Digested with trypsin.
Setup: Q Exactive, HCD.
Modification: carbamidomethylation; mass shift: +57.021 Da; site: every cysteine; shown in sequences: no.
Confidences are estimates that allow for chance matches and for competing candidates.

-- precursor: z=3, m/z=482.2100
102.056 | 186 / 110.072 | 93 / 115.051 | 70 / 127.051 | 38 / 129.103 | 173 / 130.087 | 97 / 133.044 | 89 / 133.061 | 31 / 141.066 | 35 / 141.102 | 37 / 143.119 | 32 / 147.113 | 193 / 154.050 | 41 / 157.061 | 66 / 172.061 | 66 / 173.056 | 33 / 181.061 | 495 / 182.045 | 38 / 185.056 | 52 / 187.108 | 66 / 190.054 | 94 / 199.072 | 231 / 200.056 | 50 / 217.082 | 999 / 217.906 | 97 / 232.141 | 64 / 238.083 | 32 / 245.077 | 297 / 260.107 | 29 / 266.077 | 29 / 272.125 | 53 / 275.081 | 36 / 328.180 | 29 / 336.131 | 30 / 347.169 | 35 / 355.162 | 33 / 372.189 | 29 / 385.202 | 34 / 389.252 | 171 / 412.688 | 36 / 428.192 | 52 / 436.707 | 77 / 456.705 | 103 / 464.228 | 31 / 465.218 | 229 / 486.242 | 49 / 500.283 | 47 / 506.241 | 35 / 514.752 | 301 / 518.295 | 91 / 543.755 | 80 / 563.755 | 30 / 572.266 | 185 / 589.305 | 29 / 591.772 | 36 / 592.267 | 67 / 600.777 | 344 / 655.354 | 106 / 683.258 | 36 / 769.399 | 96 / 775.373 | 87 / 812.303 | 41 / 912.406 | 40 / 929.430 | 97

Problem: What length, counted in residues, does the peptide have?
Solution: Its length is 11 residues.

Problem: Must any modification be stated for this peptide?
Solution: Yes - a diglycine remnant of ubiquitin on K10.

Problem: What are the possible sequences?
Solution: DEGDVCNHEK[GG]K
Match probability: 99%
Alternative assignments: n/a

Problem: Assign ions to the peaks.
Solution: 147.113 = y(1) | 389.252 = y(2) | 518.295 = y(3) | 655.354 = y(4) | 328.180 = y(4)++ | 769.399 = y(5) | 385.202 = y(5)++ | 929.430 = y(6) | 465.218 = y(6)++ | 514.752 = y(7)++ | 572.266 = y(8)++ | 600.777 = y(9)++ | 245.077 = b(2) | 129.103 = y(1)-H2O | 130.087 = y(1)-NH3 | 500.283 = y(3)-H2O | 912.406 = y(6)-NH3 | 456.705 = y(6)-NH3++ | 506.241 = y(7)-NH3++ | 563.755 = y(8)-NH3++ | 591.772 = y(9)-H2O++ | 592.267 = y(9)-NH3++ | 217.082 = a(2) | 173.056 = GD internal | 260.107 = VC internal | 272.125 = GDV internal | 275.081 = CN internal | 372.189 = EK[GG] internal | 102.056 = immonium E | 110.072 = immonium H | 133.044 = immonium C(cam)

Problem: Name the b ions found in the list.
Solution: b2.

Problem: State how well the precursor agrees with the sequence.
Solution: Taking 482.2089 as the calculated m/z, the error equals +2.3 ppm.

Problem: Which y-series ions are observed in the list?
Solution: y1, y2, y3, y4, y5, y6, y7, y8 and y9.